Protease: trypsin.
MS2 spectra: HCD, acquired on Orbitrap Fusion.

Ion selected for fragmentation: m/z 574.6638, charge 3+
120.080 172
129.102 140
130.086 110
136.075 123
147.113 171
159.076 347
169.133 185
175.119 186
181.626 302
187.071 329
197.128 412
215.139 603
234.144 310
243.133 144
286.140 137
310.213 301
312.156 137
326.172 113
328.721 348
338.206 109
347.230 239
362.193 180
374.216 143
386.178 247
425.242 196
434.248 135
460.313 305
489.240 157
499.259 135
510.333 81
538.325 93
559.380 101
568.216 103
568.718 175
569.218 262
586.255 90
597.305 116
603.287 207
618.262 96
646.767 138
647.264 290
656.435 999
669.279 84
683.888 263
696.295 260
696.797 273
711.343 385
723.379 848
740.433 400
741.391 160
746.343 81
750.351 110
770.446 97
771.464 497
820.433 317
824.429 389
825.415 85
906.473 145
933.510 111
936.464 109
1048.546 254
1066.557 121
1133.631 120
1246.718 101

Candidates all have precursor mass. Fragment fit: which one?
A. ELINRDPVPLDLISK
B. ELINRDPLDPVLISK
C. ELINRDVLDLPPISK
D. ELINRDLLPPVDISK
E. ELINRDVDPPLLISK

Pick B, ELINRDPLDPVLISK.

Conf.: 0.99
Matched peaks: y1 = 147.113, y2 = 234.144, y3 = 347.230, y4 = 460.313, y5 = 559.380, y6 = 656.435, y6++ = 328.721, y7 = 771.464, y12++ = 683.888, y13++ = 740.433, b2 = 243.133, b6 = 741.391, b9 = 1066.557, y1-H2O = 129.102, y1-NH3 = 130.086, b3-H2O = 338.206, b6-H2O = 723.379, b6-H2O++ = 362.193, b7-H2O = 820.433, b8-H2O = 933.510, b9-H2O = 1048.546, a2 = 215.139, int(PV-CO) = 169.133, int(PV) = 197.128, int(PVL) = 310.213, int(DPV) = 312.156, int(DPL) = 326.172, int(NRD) = 386.178, int(LDPV) = 425.242, int(PVLIS) = 510.333